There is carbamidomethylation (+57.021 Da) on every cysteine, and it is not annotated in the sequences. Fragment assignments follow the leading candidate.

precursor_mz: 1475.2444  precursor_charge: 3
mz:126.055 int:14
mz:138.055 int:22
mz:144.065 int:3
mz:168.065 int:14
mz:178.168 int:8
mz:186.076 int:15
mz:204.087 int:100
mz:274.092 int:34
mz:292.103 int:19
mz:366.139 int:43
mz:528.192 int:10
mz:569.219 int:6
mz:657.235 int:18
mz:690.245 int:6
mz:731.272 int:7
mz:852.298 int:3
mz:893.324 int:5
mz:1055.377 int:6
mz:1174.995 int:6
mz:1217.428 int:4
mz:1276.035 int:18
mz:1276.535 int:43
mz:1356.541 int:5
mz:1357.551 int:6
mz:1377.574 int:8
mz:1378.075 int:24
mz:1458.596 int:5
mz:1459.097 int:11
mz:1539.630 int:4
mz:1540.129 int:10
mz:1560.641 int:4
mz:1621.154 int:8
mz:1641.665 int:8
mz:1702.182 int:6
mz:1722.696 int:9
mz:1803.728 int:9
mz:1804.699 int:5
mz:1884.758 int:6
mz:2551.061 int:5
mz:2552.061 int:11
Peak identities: nothing assigned
Sequence: unassigned

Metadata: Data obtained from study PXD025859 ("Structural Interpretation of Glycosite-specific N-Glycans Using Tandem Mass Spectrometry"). Proteolysis was carried out with trypsin. Acquired on Orbitrap Fusion Lumos with HCD.